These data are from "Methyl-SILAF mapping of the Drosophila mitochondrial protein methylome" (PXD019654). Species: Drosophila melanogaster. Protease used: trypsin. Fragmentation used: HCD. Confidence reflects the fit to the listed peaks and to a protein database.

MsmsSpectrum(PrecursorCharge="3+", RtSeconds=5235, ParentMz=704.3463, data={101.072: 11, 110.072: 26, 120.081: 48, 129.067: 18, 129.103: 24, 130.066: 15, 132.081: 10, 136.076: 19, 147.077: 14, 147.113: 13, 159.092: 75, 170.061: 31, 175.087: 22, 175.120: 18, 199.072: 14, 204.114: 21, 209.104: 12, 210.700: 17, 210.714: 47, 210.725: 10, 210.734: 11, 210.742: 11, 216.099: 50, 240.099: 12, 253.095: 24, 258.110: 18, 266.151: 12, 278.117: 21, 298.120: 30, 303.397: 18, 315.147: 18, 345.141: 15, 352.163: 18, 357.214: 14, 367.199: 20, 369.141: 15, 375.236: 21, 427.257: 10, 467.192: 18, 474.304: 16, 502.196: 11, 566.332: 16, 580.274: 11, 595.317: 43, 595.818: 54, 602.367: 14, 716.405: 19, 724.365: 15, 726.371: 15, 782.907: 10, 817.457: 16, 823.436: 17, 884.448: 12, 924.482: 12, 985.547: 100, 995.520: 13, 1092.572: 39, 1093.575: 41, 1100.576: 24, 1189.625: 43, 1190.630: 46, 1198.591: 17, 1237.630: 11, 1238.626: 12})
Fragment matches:
101.072,imm(Q)
110.072,imm(H)
159.092,imm(W)
175.120,y(1)
199.072,b(2)-NH3
216.099,b(2)
345.141,b(3)
352.163,int(DVH)
375.236,y(3)
467.192,int(DVHD)
474.304,y(4)
602.367,y(5)
716.405,y(6)
726.371,y(13)^2
782.907,y(14)^2
817.457,y(7)
985.547,y(9)
1100.576,y(10)
1237.630,y(11)
1238.626,y(11) M+1
Proposed sequence: TNEW[Oxidation]IDVHDPATNQVVTR - 90%
Modifications: oxidation on W4; Molecular formula: C90H139N27O32; Monoisotopic mass: 2110.0079 Da; Precursor error: +4.3 ppm; Share of listed intensity explained: 35%; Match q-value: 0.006; Precursor neutral mass: 2110.017 Da; Order not shown by the fragments: T1-N2, D6-V7, P10-A11, V16-T17